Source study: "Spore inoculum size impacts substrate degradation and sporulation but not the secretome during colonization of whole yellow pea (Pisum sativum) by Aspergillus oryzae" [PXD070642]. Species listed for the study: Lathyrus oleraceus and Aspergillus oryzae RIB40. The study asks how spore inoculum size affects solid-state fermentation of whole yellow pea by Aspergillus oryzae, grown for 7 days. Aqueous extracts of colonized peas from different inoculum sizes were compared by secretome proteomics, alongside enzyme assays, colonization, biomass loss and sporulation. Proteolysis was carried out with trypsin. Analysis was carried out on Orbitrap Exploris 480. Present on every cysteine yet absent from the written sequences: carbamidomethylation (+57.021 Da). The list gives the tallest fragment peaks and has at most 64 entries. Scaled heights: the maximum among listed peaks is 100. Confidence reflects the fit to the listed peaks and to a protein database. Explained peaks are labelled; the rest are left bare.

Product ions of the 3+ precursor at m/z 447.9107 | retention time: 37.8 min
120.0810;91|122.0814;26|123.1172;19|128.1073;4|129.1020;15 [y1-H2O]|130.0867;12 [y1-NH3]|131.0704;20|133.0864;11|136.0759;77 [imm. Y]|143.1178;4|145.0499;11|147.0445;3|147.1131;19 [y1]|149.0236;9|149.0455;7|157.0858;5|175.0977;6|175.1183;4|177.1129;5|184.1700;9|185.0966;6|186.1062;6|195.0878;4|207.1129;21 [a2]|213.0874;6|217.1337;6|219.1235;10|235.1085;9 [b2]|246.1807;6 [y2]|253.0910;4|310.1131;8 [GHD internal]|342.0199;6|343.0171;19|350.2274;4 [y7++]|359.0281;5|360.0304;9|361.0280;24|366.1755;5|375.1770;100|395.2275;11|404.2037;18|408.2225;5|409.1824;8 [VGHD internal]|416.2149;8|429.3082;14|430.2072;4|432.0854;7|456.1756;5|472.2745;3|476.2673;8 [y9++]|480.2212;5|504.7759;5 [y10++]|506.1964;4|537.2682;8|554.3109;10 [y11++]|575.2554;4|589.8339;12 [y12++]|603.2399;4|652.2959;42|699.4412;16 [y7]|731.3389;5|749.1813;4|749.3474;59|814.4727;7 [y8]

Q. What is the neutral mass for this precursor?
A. Result 1340.710 Da; calc: (m/z − 1.00728) × 3.

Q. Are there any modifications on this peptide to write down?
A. No, nothing to report.

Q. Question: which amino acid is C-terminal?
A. Lysine, i.e. K.

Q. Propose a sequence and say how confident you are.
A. YAVGHDPATALVK (firm)